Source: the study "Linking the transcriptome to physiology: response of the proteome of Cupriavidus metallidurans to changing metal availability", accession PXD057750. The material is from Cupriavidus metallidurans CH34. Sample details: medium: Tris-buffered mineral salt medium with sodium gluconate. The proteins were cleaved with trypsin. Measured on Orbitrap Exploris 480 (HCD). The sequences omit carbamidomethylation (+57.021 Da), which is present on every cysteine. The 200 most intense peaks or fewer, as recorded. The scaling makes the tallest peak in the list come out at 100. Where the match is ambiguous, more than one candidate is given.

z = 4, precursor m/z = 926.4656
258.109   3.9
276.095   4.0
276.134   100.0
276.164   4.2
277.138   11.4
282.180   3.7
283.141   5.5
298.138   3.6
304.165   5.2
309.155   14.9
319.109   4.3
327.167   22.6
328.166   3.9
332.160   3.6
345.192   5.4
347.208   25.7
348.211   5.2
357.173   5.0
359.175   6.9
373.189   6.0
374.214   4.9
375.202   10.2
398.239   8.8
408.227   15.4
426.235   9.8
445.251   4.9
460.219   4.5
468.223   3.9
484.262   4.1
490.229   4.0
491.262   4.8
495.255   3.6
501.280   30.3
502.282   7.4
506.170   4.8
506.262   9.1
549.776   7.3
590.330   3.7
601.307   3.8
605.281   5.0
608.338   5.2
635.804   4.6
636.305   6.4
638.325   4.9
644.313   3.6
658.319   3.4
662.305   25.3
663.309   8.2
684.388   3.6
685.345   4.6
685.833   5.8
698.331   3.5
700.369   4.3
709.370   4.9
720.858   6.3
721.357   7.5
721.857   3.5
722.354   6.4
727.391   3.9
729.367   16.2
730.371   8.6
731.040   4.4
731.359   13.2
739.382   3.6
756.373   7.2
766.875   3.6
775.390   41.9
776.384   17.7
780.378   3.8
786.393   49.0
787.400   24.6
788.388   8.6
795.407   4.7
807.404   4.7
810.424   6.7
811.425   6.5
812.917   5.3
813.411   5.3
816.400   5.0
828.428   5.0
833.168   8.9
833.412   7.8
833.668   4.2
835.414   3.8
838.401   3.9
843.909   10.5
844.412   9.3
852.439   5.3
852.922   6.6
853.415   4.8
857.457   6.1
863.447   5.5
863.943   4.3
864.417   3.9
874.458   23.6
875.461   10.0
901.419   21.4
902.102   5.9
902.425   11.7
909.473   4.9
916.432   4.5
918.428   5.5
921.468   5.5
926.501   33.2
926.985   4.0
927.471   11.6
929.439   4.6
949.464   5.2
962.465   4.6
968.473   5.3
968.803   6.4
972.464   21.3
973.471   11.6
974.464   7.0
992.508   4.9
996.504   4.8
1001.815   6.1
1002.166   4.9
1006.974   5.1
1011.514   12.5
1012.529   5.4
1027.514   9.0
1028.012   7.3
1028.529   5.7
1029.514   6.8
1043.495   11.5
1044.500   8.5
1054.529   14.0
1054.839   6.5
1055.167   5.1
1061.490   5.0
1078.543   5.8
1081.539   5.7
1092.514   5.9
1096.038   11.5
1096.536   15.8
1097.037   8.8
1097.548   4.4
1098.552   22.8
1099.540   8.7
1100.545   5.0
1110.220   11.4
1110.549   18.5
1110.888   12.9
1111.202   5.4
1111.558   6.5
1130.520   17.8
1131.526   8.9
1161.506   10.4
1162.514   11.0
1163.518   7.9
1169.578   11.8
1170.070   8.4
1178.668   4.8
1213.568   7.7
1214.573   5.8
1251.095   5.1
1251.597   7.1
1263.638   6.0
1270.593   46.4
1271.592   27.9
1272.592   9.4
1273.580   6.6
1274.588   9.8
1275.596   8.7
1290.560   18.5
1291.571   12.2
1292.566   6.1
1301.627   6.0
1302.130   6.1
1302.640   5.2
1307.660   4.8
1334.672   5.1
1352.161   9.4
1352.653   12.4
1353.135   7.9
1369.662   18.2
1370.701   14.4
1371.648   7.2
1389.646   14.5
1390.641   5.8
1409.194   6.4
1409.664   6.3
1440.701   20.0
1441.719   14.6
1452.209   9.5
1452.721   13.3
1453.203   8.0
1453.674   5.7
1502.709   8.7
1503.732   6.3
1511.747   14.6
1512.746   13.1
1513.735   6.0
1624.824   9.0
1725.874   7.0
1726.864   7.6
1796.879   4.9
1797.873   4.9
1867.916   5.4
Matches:
1. AGFVPAGTVSLTTYFHADAATLAAVGDSHVLGCAQAR (confidence 0.99)
Modifications: only the fixed ones; Error: +2.0 ppm; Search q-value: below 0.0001; Protein match: Thioesterase family protein (Rmet_0145, Q1LS45); Location: 204-240; Taxon: Cupriavidus metallidurans; Observed mass: 3701.833 Da
Matched peaks: 374.214 is y3 +QAR, 445.251 is y4 +A, 605.281 is y5 +C, 662.305 is y6 +G, 775.390 is y7 +L, 874.458 is y8 +V, 1011.514 is y9 +H, 506.262 is y9^2, 1098.552 is y10 +S, 549.776 is y10^2, 1213.568 is y11 +D, 1270.593 is y12 +G, 635.804 is y12^2, 1369.662 is y13 +V, 685.345 is y13^2, 1440.701 is y14 +A, 720.858 is y14^2, 1511.747 is y15 +A, 756.373 is y15^2, 1624.824 is y16 +L, 812.917 is y16^2, 1725.874 is y17 +T, 863.447 is y17^2, 1027.514 is y21^2, 1096.038 is y22^2 +H, 1169.578 is y23^2 +F, 1251.095 is y24^2 +Y, 1301.627 is y25^2 +T, 1352.161 is y26^2 +T, 1452.209 is y28^2 +SL, 968.473 is y28^3, 1110.220 is y33^3, 276.134 is b3 +AGF, 375.202 is b4 +V, 347.208 is a4, 258.109 is int(ADA), 304.165 is int(GFV), 327.167 is int(PAGT), 426.235 is int(PAGTV), 277.138 is b3+i, 348.211 is a4+i, 636.305 is y12^2+i, 663.309 is y6+i, 721.357 is y14^2+i, 721.857 is y14^2+2i, 863.943 is y17^2+i, 875.461 is y8+i, 968.803 is y28^3+i, 1028.012 is y21^2+i, 1096.536 is y22^2+i, 1097.037 is y22^2+2i, 1097.548 is y22^2+3i, 1110.549 is y33^3+i, 1110.888 is y33^3+2i, 1170.070 is y23^2+i, 1214.573 is y11+i, 1251.597 is y24^2+i, 1271.592 is y12+i, 1272.592 is y12+2i, 1302.130 is y25^2+i, 1302.640 is y25^2+2i, 1352.653 is y26^2+i, 1452.721 is y28^2+i, 1512.746 is y15+i, 1726.864 is y17+i
Further peaks fit a co-eluting peptide: NMITGAAQMDGAILVCSAADGPMPQTR/3 at m/z 926.10, with 276.164 is y2, 359.175 is b3, 501.280 is y4, 729.367 is y6, 786.393 is y7, 901.419 is y8, 1043.495 is y10, 1130.520 is y11, 1161.506 is b12, 1274.588 is b13, 1290.560 is y12, 1502.709 is y14